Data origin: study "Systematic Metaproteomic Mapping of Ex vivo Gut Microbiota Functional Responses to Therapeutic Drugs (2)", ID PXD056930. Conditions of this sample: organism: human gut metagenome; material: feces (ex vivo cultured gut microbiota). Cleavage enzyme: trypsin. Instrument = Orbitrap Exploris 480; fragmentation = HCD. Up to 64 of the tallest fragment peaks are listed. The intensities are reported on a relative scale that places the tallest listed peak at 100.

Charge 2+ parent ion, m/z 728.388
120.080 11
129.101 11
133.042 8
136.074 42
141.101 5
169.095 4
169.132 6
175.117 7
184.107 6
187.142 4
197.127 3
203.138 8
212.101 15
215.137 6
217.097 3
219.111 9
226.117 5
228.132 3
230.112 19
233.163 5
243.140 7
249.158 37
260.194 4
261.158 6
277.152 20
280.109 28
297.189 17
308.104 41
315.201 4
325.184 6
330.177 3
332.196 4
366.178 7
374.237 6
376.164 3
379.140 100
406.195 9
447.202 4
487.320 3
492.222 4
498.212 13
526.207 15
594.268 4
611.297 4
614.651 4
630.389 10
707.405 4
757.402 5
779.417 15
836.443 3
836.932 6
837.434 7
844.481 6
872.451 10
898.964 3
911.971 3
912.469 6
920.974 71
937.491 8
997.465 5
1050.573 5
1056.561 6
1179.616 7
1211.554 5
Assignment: YLELTEGYINKL - 0.95
Modifications: none
Calculated monoisotopic mass: 1454.7657 Da
Explained intensity: 21%
Backbone bonds with an ion: 8 of 11
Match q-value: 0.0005
Neutral mass: 1454.761 Da
Peptide ends: one end was not made by the enzyme
Order not shown by the fragments: Y1-L2, G7-Y8, K11-L12
Interpreted peaks: 136.07 imm. Y, 249.16 a2, 277.15 b2, 406.20 b3, 937.49 y8, 1179.62 y10, 374.24 y3, 1050.57 y9, 707.41 y6, 260.19 y2, 836.44 y7, 487.32 y4